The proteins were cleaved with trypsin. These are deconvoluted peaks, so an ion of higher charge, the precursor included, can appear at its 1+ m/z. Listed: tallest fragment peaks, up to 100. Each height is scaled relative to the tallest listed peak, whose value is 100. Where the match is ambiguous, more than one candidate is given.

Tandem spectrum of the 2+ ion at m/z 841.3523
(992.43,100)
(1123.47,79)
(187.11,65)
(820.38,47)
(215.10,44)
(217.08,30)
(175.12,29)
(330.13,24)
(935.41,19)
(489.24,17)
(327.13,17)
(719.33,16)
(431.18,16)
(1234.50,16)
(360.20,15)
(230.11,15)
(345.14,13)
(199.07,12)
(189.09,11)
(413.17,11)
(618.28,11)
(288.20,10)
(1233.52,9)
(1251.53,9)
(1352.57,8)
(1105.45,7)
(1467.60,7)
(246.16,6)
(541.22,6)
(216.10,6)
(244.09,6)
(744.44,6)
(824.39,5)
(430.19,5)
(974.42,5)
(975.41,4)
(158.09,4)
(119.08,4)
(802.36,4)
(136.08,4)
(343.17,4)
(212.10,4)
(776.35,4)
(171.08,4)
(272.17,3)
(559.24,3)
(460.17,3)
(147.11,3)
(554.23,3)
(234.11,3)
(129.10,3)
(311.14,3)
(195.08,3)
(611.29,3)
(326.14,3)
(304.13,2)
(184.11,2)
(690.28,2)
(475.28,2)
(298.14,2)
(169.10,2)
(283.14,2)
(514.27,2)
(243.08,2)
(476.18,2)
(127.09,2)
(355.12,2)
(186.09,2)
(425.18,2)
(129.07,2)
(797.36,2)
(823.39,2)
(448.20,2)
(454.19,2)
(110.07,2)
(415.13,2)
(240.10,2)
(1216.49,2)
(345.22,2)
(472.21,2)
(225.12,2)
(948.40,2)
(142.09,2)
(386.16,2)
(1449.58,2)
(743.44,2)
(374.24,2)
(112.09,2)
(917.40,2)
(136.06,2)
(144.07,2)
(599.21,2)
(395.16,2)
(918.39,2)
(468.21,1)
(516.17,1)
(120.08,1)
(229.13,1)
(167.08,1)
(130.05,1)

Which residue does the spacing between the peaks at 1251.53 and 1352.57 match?
The gap comes to 101.04. The residue that fits is threonine (T), residue mass 101.05.

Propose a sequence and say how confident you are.
DVDTQMGDTTEENAR (confidence 99%)

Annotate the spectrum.
112.09 immonium R-NH3
158.09 y1-NH3
175.12 y1
186.09 int. NA
187.11 a2
189.09 int. DT-CO
199.07 int. DT-H2O
212.10 int. TQ-H2O
215.10 b2
216.10 int. EN-CO
217.08 int. DT
229.13 y2-NH3
230.11 int. TQ
244.09 int. EN
246.16 y2
327.13 int. DTQ-H2O
330.13 b3
343.17 y3-NH3
345.14 int. DTQ
360.20 y3
413.17 b4-H2O
431.18 b4
468.21 y8 2+
472.21 y4-NH3
476.18 int. DTQM
489.24 y4
541.22 b5-H2O
559.24 b5
618.28 y5
690.28 b6
719.33 y6
802.36 y7-H2O
820.38 y7
917.40 y8-H2O
918.39 y8-NH3
935.41 y8
974.42 y9-H2O
975.41 y9-NH3
992.43 y9
1105.45 y10-H2O
1123.47 y10
1233.52 y11-H2O
1234.50 y11-NH3
1251.53 y11
1352.57 y12
1467.60 y13

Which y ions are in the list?
y1, y2, y3, y4, y5, y6, y7, y8, y9, y10, y11, y12 and y13.

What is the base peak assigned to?
m/z 992.43 is identified as y9, representing the last 9 residues (GDTTEENAR), charge 1+.

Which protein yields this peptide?
SFRICE_002659 (SFRICE_002659, A0A2H1W5M2, Spodoptera frugiperda), residues 1336 to 1350; it is shared, with other genes numbering 1.

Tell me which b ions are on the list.
b2, b3, b4, b5 and b6.